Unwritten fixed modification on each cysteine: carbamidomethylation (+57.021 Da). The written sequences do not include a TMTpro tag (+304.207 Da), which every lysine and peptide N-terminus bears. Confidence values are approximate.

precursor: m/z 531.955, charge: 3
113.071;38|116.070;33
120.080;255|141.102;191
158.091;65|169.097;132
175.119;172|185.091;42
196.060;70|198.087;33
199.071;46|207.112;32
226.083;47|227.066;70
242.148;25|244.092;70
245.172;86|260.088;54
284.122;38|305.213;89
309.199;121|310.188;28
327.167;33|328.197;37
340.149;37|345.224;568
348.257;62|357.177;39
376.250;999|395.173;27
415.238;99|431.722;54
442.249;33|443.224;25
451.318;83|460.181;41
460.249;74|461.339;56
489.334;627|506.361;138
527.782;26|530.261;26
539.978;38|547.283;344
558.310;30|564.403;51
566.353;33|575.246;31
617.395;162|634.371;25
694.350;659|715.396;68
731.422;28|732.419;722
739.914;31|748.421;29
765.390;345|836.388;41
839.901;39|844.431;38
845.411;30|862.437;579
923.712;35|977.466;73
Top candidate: AIQDPAFSDGIR
Posterior probability: 99%
Molecular formula: C64[13C]7H113N17[15N]2O22
Intensity explained: 81%
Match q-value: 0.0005
Protein: E3 ubiquitin-protein ligase HUWE1 (HUWE1, Q7Z6Z7)
Taxon: Homo sapiens
Measured neutral mass: 1592.843 Da
Residues whose order the peaks leave open: G10-I11
Assignments: 175.119 = y1 | 345.224 = y3 | 460.249 = y4 | 547.283 = y5 | 694.350 = y6 | 765.390 = y7 | 862.437 = y8 | 431.722 = y8 2+ | 977.466 = y9 | 376.250 = b1 | 489.334 = b2 | 617.395 = b3 | 732.419 = b4 | 158.091 = y1-NH3 | 328.197 = y3-NH3 | 443.224 = y4-NH3 | 530.261 = y5-NH3 | 844.431 = y8-H2O | 845.411 = y8-NH3 | 715.396 = b4-NH3 | 348.257 = a1 | 461.339 = a2 | 141.102 = internal PA-CO | 169.097 = internal PA | 242.148 = internal IQ | 244.092 = internal QD | 260.088 = internal SDG | 284.122 = internal DPA | 357.177 = internal IQD | 575.246 = internal PAFSDG | 120.080 = Imm-F | 305.213 = intact tag

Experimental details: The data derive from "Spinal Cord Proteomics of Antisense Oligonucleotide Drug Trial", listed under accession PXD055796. The specimen is from Homo sapiens. Sample conditions: run type: fraction series; material: spinal cord tissue; extract: high-pH reversed-phase peptide fraction; fraction: 60. Proteins were digested with trypsin. MS/MS on Orbitrap Astral, fragmentation by HCD.